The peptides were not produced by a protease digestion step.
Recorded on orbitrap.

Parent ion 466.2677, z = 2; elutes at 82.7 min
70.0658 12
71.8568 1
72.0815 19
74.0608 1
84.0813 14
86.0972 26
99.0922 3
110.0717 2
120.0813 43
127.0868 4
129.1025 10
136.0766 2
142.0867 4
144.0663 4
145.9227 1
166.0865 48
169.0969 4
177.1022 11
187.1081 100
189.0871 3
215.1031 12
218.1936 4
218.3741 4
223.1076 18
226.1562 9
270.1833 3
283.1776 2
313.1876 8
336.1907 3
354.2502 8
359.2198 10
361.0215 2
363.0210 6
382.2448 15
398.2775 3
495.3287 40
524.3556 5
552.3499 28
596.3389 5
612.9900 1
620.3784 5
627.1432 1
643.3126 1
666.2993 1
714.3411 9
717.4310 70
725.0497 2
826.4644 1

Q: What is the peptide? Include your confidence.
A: {"DVPKGVLGF": 0.98}

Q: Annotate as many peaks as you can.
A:
- imm(P), 70.07
- imm(V), 72.08
- imm(K-NH3), 84.08
- imm(L/I), 86.10
- imm(F), 120.08
- y1, 166.09
- a2, 187.11
- b2, 215.10
- y2, 223.11
- internal PK, 226.16
- internal GVL, 270.18
- internal PKG, 283.18
- y3, 336.19
- y7 2+, 359.22
- internal VPKG, 382.24
- internal KGVL, 398.28
- internal PKGVL, 495.33
- internal PKGVLG, 552.35
- b6, 596.34
- y6, 620.38
- y7, 717.43

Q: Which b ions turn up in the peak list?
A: b2 and b6.

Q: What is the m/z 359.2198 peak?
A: m/z 359.2198, ion y7 2+, the last 7 residues (PKGVLGF), charge 2+.

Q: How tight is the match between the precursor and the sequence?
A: We calculate m/z 466.2660, so the error is +3.6 ppm.